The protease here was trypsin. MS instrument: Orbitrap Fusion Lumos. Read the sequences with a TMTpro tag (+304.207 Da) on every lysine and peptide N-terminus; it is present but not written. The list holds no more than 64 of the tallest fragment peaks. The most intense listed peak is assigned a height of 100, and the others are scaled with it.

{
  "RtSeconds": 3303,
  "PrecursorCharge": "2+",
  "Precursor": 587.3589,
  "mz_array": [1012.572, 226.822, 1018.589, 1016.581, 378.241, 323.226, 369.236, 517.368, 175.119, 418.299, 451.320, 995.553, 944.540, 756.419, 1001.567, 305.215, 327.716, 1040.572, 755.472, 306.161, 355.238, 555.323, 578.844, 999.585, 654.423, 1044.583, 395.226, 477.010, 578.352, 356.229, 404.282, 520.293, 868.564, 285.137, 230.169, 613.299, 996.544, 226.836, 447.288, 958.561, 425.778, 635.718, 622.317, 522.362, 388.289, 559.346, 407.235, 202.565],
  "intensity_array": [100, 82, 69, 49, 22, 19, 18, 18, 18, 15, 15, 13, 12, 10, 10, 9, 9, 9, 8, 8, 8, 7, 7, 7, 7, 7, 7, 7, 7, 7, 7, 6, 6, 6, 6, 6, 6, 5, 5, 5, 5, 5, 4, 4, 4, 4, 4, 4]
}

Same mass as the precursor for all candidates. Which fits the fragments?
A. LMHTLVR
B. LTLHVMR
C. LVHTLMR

LVHTLMR, listed as C.

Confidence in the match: 0.99
Ions assigned:
175.12  y1
306.16  y2
520.29  y4
756.42  y6
418.30  b1
517.37  b2
654.42  b3
755.47  b4
378.24  b4^2
868.56  b5
369.24  b4-18^2
425.78  b5-18^2
578.35  precursor-18^2
578.84  precursor-17^2
305.22  cleaved tag